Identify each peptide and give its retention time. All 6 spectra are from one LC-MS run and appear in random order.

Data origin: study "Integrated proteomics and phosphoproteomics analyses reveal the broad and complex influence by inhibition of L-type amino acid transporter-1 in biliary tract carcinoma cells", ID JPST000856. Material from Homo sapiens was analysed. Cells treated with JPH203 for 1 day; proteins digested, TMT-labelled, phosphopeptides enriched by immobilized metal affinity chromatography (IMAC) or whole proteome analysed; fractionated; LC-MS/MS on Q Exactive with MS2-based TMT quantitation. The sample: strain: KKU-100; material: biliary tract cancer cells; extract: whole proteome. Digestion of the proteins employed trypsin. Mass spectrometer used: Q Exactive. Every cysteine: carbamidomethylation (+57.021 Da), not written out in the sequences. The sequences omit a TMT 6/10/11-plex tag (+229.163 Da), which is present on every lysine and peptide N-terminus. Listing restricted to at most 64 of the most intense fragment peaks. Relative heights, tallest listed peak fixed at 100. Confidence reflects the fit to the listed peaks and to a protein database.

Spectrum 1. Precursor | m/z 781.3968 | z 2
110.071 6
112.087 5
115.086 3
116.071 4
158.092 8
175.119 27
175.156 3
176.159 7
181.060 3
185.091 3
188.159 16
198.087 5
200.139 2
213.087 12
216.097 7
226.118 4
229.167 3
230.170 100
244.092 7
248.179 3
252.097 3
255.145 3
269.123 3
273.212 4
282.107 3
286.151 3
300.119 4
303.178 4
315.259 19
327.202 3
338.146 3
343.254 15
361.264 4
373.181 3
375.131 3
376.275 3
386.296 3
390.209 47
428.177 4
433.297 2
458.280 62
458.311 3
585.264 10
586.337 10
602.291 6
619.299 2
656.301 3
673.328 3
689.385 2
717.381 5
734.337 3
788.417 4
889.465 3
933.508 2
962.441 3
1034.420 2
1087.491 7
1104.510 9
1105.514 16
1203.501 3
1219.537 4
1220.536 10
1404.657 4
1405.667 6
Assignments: cleaved tag 230.170; b2 458.280; y3 390.209; y1 175.119; a1 315.259; b1 343.254; int(PD) 213.087; b3 586.337; y5-NH3 585.264; y10 1104.510; y1-NH3 158.092; int(SQ) 216.097; int(N[+0.9840]Q) 244.092; y10-NH3 1087.491; y5 602.291; b4 717.381; Imm-R-NH3 112.087; int(SQ-H2O) 198.087; y11 1219.537; b5 788.417; int(PDSQ) 428.177; int(PDS) 300.119; y2 303.178; y2-NH3 286.151; y3-NH3 373.181; y6 673.328; int(PDS-H2O) 282.107; b6 889.465; int(PD-CO) 185.091; int(N[+0.9840]QM) 375.131; y6-NH3 656.301; a4 689.385
First choice: IN[+0.9840]QMATAPDSQR [very strong, 99%]
Eluted at 61.2 min

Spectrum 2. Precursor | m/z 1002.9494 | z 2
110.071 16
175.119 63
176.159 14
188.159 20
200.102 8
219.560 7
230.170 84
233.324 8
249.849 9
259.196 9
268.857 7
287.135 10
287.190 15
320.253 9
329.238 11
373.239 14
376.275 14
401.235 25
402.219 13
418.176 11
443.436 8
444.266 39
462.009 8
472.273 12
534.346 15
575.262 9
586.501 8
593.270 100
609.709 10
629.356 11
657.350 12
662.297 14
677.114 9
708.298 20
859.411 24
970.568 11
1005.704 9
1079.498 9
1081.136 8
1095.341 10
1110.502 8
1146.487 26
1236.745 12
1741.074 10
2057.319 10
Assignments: y5 593.270; cleaved tag 230.170; y1 175.119; y10 1146.487; b2 401.235; b7 859.411; y6 708.298; b1 287.190; a2 373.239; b3 472.273; b5 657.350; a5 629.356; y3-NH3 418.176; y2-NH3 287.135; b9 1079.498; y5-H2O 575.262; a1 259.196
First choice: GNAGQSN[+0.9840]YGFAN[+0.9840]SAMER [very strong, 98%]
Eluted at 73.7 min

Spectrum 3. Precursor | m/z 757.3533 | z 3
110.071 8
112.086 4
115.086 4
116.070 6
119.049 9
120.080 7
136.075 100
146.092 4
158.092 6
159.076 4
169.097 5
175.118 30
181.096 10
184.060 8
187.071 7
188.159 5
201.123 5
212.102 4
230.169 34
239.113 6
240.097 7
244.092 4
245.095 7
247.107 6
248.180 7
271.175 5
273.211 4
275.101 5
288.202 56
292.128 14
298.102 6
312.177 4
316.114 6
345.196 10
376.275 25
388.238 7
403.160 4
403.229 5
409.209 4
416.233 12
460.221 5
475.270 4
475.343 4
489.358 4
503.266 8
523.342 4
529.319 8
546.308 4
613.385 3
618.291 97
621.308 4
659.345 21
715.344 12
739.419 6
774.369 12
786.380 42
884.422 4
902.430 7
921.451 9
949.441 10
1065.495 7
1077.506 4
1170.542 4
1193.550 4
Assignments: Imm-Y 136.075; b4 618.291; y2 288.202; b6 786.380; cleaved tag 230.169; y1 175.118; y6 659.345; int(YQ) 292.128; b2 416.233; b5 715.344; y7 774.369; b7 949.441; a7 921.451; b3 503.266; y8 902.430; a2 388.238; y9 1065.495; int(DA) 187.071; y1-NH3 158.092; y2-NH3 271.175; int(PA) 169.097; y3 403.229; int(PAYQ) 460.221; b8 1077.506; Imm-R-NH3 112.086; int(QD) 244.092; a3 475.270; y8-H2O 884.422; int(DA-CO) 159.076; y10 1193.550
First choice: GESDPAYQQYQDAANN[+0.9840]LR [very strong, 99%]
Eluted at 90.3 min

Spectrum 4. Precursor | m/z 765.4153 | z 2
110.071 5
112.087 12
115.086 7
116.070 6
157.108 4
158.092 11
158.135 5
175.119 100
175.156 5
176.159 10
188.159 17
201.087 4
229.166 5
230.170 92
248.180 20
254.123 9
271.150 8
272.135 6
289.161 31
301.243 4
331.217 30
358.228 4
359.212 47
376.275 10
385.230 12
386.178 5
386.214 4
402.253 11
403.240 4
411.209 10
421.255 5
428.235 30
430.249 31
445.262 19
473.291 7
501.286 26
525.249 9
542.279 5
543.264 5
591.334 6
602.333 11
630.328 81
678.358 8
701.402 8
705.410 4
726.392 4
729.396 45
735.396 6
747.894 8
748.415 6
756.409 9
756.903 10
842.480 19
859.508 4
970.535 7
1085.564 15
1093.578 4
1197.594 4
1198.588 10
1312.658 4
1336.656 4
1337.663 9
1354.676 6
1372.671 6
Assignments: y1 175.119; cleaved tag 230.170; b4 630.328; b1 359.212; b5 729.396; b2 430.249; y2 331.217; y3-NH3 428.235; b3 501.286; b6 842.480; y3 445.262; b8 1085.564; Imm-R-NH3 112.087; a4 602.333; a2 402.253; y1-NH3 158.092; precursor-NH3++ 756.903; precursor-H2O++ 756.409; b10++ 678.358; int(NR) 271.150; a5 701.402; b7 970.535; a3 473.291; y9-NH3++ 542.279; int(N[+0.9840]NR) 386.178; y4-NH3 543.264; int(AE) 201.087; y1-H2O 157.108
First choice: EAAEVLQN[+0.9840]NRR [very strong, 98%]
Eluted at 52.3 min

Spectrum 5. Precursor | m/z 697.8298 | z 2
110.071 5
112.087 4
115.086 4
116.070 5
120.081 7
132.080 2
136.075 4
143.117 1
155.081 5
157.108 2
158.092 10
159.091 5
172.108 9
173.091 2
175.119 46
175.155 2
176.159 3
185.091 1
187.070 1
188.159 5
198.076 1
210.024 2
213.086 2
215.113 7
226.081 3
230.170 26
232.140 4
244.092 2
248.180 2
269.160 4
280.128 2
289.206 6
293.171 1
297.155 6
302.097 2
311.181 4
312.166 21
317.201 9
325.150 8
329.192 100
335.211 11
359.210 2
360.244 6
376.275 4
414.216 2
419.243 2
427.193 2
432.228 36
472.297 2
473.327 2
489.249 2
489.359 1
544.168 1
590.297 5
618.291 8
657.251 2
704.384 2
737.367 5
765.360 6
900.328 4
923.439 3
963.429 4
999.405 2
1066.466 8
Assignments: y3 329.192; y1 175.119; b2 432.228; cleaved tag 230.170; y3-NH3 312.166; y1-NH3 158.092; b1 317.201; b7 1066.466; b4 618.291; Imm-F 120.081; y2-NH3 215.113; b5 765.360; a1 289.206; int(PG) 155.081; a5 737.367; a4 590.297; Imm-W 159.091; y8 963.429; y3-H2O 311.181; Imm-R-NH3 112.087; y2 232.140; b3 489.249; y4-NH3 427.193; int(N[+0.9840]GE) 302.097; int(DP) 213.086; y1-H2O 157.108; b2-H2O 414.216; int(DP-CO) 185.091; int(GE) 187.070
First choice: SN[+0.9840]GEFWDPGR [very strong, 99%]
Eluted at 86.7 min

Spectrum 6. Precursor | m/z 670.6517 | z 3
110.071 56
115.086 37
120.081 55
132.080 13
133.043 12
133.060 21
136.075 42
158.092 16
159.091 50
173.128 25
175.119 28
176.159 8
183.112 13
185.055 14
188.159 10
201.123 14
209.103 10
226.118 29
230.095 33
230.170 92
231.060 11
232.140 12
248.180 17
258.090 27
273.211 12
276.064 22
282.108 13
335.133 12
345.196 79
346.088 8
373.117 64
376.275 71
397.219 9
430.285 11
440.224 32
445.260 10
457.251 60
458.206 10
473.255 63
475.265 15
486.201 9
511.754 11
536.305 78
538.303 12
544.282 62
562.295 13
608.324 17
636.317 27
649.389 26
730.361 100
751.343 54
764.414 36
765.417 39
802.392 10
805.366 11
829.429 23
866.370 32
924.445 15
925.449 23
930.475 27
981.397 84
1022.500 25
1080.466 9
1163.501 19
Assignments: y6 730.361; cleaved tag 230.170; b6 981.397; b1 345.196; b2 473.255; y5 544.282; y4 457.251; b4 751.343; Imm-W 159.091; Imm-Y 136.075; b5 866.370; y4-NH3 440.224; int(PQ) 226.118; y1 175.119; y8 930.475; b3 636.317; int(VT-CO) 173.128; y7 829.429; b8-H2O 1163.501; a3 608.324; y1-NH3 158.092; int(VT) 201.123; int(VT-H2O) 183.112; y2 232.140; int(DN[+0.9840]) 231.060; a2 445.260; b7 1080.466; int(DN[+0.9840]D) 346.088
First choice: N[+0.9840]QYDN[+0.9840]DVTVWSPQGR [very strong, 99%]
Eluted at 87.3 min